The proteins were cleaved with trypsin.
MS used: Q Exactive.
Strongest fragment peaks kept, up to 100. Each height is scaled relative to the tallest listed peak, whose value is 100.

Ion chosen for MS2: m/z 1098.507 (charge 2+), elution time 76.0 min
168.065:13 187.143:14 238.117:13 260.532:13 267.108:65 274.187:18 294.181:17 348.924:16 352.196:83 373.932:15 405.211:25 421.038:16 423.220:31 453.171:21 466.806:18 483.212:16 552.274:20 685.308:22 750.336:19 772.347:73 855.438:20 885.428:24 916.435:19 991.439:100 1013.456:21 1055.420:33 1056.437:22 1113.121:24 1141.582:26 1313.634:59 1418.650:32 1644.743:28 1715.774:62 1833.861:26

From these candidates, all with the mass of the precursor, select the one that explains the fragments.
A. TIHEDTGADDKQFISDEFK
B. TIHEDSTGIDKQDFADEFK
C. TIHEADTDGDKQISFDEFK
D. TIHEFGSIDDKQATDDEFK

C, which is TIHEADTDGDKQISFDEFK. For the b and y ions, the match counts are 8 for A, 5 for B, 13 for C and 5 for D.

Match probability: 99%
Annotation:
a2+: 187.143
internal HE: 267.108
y2+: 294.181
b3+: 352.196
y3-H2O+: 405.211
y3+: 423.220
internal HEAD: 453.171
b5+: 552.274
y5+: 685.308
b7-H2O+: 750.336
y6+: 772.347
y7+: 885.428
y17++: 991.439
b10+: 1055.420
y9+: 1141.582
y11+: 1313.634
y14+: 1644.743
y15+: 1715.774